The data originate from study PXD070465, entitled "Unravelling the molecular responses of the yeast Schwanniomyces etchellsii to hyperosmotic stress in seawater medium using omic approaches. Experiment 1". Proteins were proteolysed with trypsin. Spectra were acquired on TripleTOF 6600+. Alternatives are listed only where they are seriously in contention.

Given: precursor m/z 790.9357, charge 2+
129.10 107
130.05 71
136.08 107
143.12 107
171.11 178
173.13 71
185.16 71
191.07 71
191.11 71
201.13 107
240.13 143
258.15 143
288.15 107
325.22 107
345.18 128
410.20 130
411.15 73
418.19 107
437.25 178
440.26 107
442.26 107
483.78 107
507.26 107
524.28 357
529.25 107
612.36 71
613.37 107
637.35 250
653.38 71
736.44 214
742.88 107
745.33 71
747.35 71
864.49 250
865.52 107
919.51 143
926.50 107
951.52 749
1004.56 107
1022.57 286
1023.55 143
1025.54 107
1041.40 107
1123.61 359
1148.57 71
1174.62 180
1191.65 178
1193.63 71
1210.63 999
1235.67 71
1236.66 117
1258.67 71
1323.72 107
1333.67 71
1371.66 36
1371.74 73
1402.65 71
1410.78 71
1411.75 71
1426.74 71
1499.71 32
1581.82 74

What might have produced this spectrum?
GISISTASQVLSYVR
Probability: 99%

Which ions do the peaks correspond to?
136.08 is imm Y | 143.12 is a2 | 171.11 is b2 | 240.13 is b3-H2O | 258.15 is b3 | 288.15 is internal SIS | 437.25 is y3 | 507.26 is y4-NH3 | 524.28 is y4 | 637.35 is y5 | 736.44 is y6 | 864.49 is y7 | 926.50 is b10-H2O | 951.52 is y8 | 1004.56 is y9-H2O | 1022.57 is y9 | 1123.61 is y10 | 1193.63 is y11-NH3 | 1210.63 is y11 | 1323.72 is y12 | 1410.78 is y13

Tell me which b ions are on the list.
b2 and b3.

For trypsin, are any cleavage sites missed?
No missed sites.

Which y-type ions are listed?
y3, y4, y5, y6, y7, y8, y9, y10, y11, y12 and y13.